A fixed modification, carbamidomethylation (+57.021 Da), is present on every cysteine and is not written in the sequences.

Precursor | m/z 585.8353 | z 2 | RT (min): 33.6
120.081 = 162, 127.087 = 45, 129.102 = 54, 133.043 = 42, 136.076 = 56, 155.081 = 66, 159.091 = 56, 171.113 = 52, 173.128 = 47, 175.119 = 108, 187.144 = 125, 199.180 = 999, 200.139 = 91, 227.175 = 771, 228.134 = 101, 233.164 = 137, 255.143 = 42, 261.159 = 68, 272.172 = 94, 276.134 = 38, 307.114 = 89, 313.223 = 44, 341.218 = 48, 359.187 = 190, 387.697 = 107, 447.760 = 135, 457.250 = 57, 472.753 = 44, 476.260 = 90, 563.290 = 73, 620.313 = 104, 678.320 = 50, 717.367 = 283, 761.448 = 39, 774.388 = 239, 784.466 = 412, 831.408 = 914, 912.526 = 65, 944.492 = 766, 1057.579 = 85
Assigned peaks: 175.119 is y(1) +R, 272.172 is y(2) +P, 476.260 is y(4) +GF, 563.290 is y(5) +S, 620.313 is y(6) +G, 717.367 is y(7) +P, 359.187 is y(7) 2+, 774.388 is y(8) +G, 387.697 is y(8) 2+, 831.408 is y(9) +G, 944.492 is y(10) +L, 472.753 is y(10) 2+, 1057.579 is y(11) +L, 227.175 is b(2) +IL, 255.143 is y(2)-NH3, 199.180 is a(2), 127.087 is GP-CO internal, 155.081 is GP internal, 171.113 is LG internal, 228.134 is LGG internal, 341.218 is LLGG internal, 120.081 is imm F
Plausible peptides:
* ILLGGPGSGFPR (prob. 99%)
Elemental formula: C54H87N15O14
Precursor mass error: +0.3 ppm
Protein match: Protein FAM3A (FAM3A, P98173)
Protein positions: 25-36
Observed mass: 1169.656 Da

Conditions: Source species: Homo sapiens. Sample details: material: urine; clinical group: healthy; extract: protein fraction (ultrafiltration retentate, digested); fraction: fraction 3-5; method: LC-MS/MS, Q Exactive. Acquired with HCD fragmentation.